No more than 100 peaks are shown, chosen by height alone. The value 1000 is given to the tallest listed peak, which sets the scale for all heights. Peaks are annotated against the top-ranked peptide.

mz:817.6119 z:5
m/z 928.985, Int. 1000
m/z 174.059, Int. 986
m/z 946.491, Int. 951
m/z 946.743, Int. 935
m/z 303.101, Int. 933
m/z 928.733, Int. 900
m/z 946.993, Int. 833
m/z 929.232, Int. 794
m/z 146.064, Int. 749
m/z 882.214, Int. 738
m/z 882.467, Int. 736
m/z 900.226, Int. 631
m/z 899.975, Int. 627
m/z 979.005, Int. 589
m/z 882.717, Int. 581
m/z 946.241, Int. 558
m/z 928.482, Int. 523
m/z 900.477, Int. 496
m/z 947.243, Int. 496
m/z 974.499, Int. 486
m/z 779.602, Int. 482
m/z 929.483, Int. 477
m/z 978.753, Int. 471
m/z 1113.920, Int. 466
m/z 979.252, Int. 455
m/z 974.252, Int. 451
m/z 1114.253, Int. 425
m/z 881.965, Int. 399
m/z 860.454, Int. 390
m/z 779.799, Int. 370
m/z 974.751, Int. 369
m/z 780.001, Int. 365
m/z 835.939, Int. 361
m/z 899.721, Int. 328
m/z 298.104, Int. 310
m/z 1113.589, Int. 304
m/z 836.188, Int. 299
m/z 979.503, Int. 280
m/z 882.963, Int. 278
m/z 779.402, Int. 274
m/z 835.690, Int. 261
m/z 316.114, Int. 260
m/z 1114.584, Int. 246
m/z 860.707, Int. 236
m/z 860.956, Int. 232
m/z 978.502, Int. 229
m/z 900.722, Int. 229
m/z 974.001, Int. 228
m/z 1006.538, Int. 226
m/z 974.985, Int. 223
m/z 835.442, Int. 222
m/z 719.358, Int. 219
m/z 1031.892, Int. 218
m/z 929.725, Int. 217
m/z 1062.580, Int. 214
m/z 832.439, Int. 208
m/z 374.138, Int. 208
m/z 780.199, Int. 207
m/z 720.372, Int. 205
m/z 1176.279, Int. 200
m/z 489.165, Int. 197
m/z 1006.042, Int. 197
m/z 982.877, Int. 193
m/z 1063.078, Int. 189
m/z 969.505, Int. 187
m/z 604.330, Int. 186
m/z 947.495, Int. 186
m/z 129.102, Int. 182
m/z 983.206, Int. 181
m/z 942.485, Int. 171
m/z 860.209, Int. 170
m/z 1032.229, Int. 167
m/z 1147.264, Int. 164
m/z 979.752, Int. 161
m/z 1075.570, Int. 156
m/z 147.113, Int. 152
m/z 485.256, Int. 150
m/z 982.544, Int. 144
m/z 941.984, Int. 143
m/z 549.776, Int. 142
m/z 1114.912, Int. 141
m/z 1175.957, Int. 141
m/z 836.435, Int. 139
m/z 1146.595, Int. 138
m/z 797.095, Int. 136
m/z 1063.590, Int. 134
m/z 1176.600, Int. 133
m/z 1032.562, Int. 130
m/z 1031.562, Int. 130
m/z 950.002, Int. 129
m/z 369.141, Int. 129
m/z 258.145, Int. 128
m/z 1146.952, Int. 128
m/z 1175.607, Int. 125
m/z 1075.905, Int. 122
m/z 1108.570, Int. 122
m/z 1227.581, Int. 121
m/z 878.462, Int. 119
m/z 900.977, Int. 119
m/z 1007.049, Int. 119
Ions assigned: [(147.113, "y1 +K"), (604.330, "y5"), (719.358, "y6 +D"), (832.439, "y7 +L"), (969.505, "y8 +H"), (485.256, "y8(2+)"), (549.776, "y9(2+) +E"), (1227.581, "y10 +E"), (720.372, "y12(2+) +LV"), (1006.042, "y17(2+)"), (1062.580, "y18(2+) +L"), (797.095, "y20(3+) +HQ"), (982.544, "y25(3+)"), (1031.562, "y26(3+) +F"), (1113.589, "y28(3+) +DM"), (1146.595, "y29(3+) +V"), (1175.607, "y30(3+) +S"), (174.059, "b1 +[Acetyl]-M"), (303.101, "b2 +E"), (374.138, "b3 +A"), (489.165, "b4 +D"), (129.102, "y1-18"), (258.145, "y2-17"), (146.064, "a1"), (298.104, "internal-EAD-18"), (316.114, "internal-EAD"), (982.877, "y25(3+)+i"), (983.206, "y25(3+)+2i"), (1006.538, "y17(2+)+i"), (1007.049, "y17(2+)+2i"), (1031.892, "y26(3+)+i"), (1032.229, "y26(3+)+2i"), (1032.562, "y26(3+)+3i"), (1063.078, "y18(2+)+i"), (1113.920, "y28(3+)+i"), (1114.253, "y28(3+)+2i"), (1114.584, "y28(3+)+3i")]
Best hit: [Acetyl]-MEADASVDMFSKVLEHQLLQTTKLVEEHLDSEIQK
Certainty: high, 99%
Close rivals: none
Calculated monoisotopic mass: 4083.0180 Da | Precursor mass error: +1.2 ppm | Bonds covered: 20 of 34 | Protein: Thioredoxin domain-containing protein 9 (TXNDC9, O14530) | Location: 1-35 | Taxon: Homo sapiens | Precursor neutral mass: 4083.023 Da | Order not shown by the fragments: D8-M9, S11-E15, H16-Q17, L19-K23, L24-V25, S31-Q34

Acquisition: Origin (species): Homo sapiens. enzyme=trypsin. Method used for fragmentation: HCD.